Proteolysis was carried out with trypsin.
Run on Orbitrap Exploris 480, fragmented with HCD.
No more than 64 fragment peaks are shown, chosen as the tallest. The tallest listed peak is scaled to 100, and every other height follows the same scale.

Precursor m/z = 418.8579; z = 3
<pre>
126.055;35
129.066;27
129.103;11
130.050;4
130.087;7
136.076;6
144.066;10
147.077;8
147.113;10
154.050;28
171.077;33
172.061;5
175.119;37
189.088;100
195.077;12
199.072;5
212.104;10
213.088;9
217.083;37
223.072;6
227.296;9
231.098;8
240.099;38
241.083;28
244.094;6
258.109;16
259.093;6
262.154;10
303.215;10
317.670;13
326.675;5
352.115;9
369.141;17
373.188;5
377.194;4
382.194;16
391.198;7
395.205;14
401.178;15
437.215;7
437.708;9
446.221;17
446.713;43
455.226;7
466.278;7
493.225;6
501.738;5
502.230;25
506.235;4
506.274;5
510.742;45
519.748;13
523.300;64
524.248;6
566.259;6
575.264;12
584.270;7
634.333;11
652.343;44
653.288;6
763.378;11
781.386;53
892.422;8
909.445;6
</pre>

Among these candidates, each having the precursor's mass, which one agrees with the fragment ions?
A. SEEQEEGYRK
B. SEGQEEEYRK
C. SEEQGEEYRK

Option A, SEEQEEGYRK.

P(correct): 99%
Fragment assignments: a(2) (189.088), y(4) (523.300), y(6) (781.386), y(8)-H2O²⁺ (510.742), y(5) (652.343), y(7)-NH3²⁺ (446.713), int EQ-H2O (240.099), b(2) (217.083), int EE-H2O (241.083), y(7)-H2O²⁺ (446.221), y(6)-H2O²⁺ (382.194), int EQ (258.109), y(5)-H2O²⁺ (317.670), y(8)²⁺ (519.748), y(9)-H2O²⁺ (575.264), y(6)-H2O (763.378), y(1)-H2O (129.103), y(5)-H2O (634.333), y(2) (303.215), y(1) (147.113), y(4)²⁺ (262.154), y(7)-NH3 (892.422), int EE-CO (231.098), y(6)²⁺ (391.198), y(3) (466.278), y(7)²⁺ (455.226), y(1)-NH3 (130.087), y(9)²⁺ (584.270), y(7) (909.445), Y immonium (136.076), int EE (259.093), y(4)-NH3 (506.274), b(2)-H2O (199.072), y(5)²⁺ (326.675), int EGYR (506.235), int GYR (377.194)